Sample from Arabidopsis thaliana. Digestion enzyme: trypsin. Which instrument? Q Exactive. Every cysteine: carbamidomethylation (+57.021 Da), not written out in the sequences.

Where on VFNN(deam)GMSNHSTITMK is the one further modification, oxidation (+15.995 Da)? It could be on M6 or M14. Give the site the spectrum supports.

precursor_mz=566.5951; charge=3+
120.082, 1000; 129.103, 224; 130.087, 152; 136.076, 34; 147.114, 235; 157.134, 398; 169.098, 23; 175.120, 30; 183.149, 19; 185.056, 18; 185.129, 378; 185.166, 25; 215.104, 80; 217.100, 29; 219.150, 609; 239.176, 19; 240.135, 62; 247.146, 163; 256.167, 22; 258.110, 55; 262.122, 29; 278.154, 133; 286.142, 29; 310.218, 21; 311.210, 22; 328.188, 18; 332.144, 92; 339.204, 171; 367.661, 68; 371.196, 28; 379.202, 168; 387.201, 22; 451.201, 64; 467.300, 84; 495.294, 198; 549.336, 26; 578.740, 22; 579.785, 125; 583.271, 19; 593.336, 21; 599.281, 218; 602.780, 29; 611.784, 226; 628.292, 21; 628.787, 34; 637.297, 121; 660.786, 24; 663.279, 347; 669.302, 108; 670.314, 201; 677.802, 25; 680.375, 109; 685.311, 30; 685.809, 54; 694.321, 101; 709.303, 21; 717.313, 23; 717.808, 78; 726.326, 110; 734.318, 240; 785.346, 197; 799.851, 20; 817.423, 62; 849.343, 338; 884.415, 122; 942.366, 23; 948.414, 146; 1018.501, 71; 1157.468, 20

Agreement with y2 at 278.154, y3 at 379.202 and y6 at 680.375 is found for M6 but not for M14. The residue carrying it is M6: VFNN(deam)GM(ox)SNHSTITMK.

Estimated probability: 98%
Marked peaks:
mz,ion
147.11,y1 +K
278.15,y2 +M
379.20,y3 +T
593.34,y5 +TI
680.38,y6 +S
817.42,y7 +H
1018.50,y9 +SN
583.27,y10^2 +M(ox)
611.78,y11^2 +G
669.30,y12^2 +N(deam)
726.33,y13^2 +N
799.85,y14^2 +F
247.15,b2 +VF
129.10,y1-H2O
130.09,y1-NH3
579.79,y11-CH4SO^2
602.78,y11-H2O^2
637.30,y12-CH4SO^2
660.79,y12-NH3^2
694.32,y13-CH4SO^2
717.31,y13-H2O^2
717.81,y13-NH3^2
219.15,a2
262.12,FN internal
120.08,imm F